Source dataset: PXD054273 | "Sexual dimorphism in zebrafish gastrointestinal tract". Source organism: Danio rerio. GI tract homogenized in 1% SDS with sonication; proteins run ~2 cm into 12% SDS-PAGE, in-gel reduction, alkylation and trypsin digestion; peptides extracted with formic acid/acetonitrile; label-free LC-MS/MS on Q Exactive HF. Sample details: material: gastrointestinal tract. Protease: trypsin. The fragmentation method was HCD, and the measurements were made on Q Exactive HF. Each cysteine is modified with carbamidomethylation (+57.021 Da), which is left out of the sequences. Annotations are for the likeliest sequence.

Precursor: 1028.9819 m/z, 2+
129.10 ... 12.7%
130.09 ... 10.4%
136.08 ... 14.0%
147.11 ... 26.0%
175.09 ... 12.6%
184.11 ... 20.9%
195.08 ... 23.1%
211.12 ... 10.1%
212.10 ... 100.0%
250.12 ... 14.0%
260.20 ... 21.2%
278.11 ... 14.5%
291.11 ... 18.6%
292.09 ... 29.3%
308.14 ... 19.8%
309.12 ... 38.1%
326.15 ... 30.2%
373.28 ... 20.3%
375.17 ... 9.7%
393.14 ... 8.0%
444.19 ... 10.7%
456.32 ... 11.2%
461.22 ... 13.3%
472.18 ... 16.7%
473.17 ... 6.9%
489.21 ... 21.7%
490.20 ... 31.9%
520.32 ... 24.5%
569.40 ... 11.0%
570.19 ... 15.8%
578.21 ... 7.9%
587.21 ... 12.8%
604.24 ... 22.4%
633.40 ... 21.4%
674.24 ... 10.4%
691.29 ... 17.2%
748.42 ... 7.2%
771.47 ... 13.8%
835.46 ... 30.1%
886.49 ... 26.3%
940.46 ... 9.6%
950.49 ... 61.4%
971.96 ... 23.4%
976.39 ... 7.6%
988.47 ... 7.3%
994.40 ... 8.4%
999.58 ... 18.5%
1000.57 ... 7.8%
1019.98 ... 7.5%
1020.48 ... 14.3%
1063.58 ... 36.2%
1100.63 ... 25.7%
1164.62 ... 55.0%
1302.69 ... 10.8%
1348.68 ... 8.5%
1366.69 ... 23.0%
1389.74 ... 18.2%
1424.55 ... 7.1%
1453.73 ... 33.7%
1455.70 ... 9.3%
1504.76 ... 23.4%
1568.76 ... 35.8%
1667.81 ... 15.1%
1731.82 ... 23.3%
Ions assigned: y1 +K (147.11) | y2 +I (260.20) | y3 +L (373.28) | y4 +M(+15.99) (520.32) | y5 +I (633.40) | y6 +D (748.42) | y7 +S (835.46) | y8 +D (950.49) | y9 +I (1063.58) | y10 +T (1164.62) | y11 +W(+15.99) (1366.69) | y12 +S (1453.73) | y13 +D (1568.76) | y14 +Y (1731.82) | y16++ +PN (971.96) | b2 +NP (212.10) | b3 +N (326.15) | b4 +Y (489.21) | b5 +D (604.24) | b12 (1424.55) | y1-H2O (129.10) | y1-NH3 (130.09) | y4-CH4SO (456.32) | y5-CH4SO (569.40) | y7-CH4SO (771.47) | y8-CH4SO (886.49) | y9-CH4SO (999.58) | y10-CH4SO (1100.63) | y11-CH4SO (1302.69) | y11-H2O (1348.68) | y13-CH4SO (1504.76) | y14-CH4SO (1667.81) | b2-NH3 (195.08) | b3-H2O (308.14) | b3-NH3 (309.12) | b4-NH3 (472.18) | b5-NH3 (587.21) | b6-NH3 (674.24) | a2 (184.11) | a4 (461.22) | parent-H2O++ (1019.98) | internal-NY-CO (250.12) | internal-NY (278.11) | internal-NYD (393.14) | internal-PNYD (490.20) | imm Y (136.08) | parent-H2O++ isotope (1020.48)
Peptide call: NPNYDSW(+15.99)TIDSDIM(+15.99)LIK
P(correct): 90%
Mods: oxidation on W7 and oxidation on M14; Chemical formula: C90H137N21O32S; Monoisotopic mass: 2055.9459 Da; Taxon: Danio rerio; Neutral mass: 2055.949 Da; Order not fixed by the main ion series: none